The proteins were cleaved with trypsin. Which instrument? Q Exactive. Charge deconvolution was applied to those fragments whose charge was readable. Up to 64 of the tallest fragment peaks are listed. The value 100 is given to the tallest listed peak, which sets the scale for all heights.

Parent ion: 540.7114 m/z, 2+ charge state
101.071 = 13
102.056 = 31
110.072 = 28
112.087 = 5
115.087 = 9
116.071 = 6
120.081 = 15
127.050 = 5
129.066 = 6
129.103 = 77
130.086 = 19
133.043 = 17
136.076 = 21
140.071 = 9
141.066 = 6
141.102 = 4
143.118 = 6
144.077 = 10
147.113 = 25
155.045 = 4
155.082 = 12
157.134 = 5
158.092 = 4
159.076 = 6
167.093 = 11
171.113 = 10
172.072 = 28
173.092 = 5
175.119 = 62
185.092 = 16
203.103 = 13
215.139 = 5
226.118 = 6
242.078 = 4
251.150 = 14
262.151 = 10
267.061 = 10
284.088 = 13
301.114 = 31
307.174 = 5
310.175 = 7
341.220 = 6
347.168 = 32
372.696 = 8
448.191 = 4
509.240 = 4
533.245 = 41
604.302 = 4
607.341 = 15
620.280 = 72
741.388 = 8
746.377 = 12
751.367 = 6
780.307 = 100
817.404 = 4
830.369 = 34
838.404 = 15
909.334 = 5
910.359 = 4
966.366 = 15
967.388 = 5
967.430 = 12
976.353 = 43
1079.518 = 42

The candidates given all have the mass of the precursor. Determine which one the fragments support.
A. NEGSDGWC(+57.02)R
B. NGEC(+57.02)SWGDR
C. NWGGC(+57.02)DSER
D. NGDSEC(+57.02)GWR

Selected: B, NGEC(+57.02)SWGDR.

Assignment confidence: almost certain
Ions assigned: 102.056 Imm-E | 112.087 Imm-R-NH3 | 133.043 Imm-C(cam) | 144.077 a2 | 155.045 b2-NH3 | 158.092 y1-NH3 | 172.072 b2 | 175.119 y1 | 284.088 b3-NH3 | 301.114 b3 | 347.168 y3 | 533.245 y4 | 620.280 y5 | 780.307 y6 | 966.366 y8